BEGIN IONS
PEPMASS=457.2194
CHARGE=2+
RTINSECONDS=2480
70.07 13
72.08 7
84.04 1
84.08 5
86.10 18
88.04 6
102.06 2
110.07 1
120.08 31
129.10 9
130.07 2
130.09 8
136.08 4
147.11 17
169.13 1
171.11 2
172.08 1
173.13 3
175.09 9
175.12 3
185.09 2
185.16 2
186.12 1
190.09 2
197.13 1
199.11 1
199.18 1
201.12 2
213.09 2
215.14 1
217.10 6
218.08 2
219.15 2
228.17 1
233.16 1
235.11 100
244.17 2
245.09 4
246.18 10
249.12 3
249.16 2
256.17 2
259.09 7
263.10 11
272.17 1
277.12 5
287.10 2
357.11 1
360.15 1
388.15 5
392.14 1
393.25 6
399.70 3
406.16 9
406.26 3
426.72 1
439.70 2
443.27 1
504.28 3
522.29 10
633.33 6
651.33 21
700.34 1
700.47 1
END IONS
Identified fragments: y1 at 147.11, y2 at 246.18, y3 at 393.25, y4 at 522.29, y5 at 651.33, y6 2+ at 399.70, b2 at 263.10, b3 at 392.14, y1-H2O at 129.10, y1-NH3 at 130.09, y2-H2O at 228.17, y4-H2O at 504.28, y5-H2O at 633.33, b2-H2O at 245.09, a1 at 88.04, a2 at 235.11, internal FE-CO at 249.12, internal EE at 259.09, internal FE at 277.12, internal FEE-H2O at 388.15, internal FEE at 406.16, imm. V at 72.08, imm. E-H2O at 84.04, imm. K-NH3 at 84.08, imm. E at 102.06, imm. F at 120.08
Peptide call: DFEEFVK
Confidence: 0.99
Elemental formula: C43H60N8O14 | Intensity explained: 73% | Bonds covered: 6 of 6 | Protein: Vitellogenin (PSYICH_LOCUS4678, A0A9P0GB72) | Organism: Psylliodes chrysocephalus

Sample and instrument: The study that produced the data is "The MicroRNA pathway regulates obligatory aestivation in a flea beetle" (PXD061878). Organism(s): Psylliodes chrysocephalus. Experimental condition: material: whole body, adult females (pool of 4). enzyme=trypsin. Data were collected with HCD fragmentation on Q Exactive.